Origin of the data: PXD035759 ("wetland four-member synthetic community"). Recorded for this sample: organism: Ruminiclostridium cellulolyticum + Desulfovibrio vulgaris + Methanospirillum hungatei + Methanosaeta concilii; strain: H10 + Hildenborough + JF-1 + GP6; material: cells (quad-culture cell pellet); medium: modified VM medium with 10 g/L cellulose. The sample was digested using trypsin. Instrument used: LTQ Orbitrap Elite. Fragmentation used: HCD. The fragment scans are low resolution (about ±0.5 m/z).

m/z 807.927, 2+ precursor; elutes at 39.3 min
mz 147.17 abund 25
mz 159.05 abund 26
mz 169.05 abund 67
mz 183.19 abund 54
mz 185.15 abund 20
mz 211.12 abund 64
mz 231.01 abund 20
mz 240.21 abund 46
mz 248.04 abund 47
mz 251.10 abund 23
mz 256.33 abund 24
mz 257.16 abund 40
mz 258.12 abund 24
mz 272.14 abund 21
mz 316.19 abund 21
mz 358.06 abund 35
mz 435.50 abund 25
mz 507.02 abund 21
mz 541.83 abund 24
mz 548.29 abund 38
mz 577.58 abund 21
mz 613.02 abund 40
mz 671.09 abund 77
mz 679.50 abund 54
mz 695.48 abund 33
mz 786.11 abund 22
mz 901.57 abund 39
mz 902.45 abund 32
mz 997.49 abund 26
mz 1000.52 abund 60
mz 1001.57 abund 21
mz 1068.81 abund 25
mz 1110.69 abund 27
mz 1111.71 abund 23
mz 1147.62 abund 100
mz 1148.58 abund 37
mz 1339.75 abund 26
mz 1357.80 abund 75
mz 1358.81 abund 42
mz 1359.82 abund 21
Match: VSAPLFVRPETGLND (fairly confident, 90%)
Theoretical neutral mass: 1613.8413 Da; Matched intensity: 45%; Bonds covered: 5 of 14; Protein match: Aspartate--ammonia ligase (asnA, B8I6R1); Species: Ruminiclostridium cellulolyticum; Neutral mass: 1613.839 Da; Specificity: one end was not made by the enzyme; Stretches of unproven order: V1-A3, P4-L5, R8-L13, N14-D15
Explained peaks: 248.04 is y2+ +ND, 901.57 is y8+, 1000.52 is y9+ +V, 1147.62 is y10+ +F, 1357.80 is y12+ +PL, 679.50 is y12++, 231.01 is y2-NH3+, 169.05 is b2-H2O+, 240.21 is b3-H2O+, 159.05 is a2+, 1339.75 is y12-H2O+ or a13+, 1001.57 is y9+ 13C, 1148.58 is y10+ 13C, 1358.81 is y12+ 13C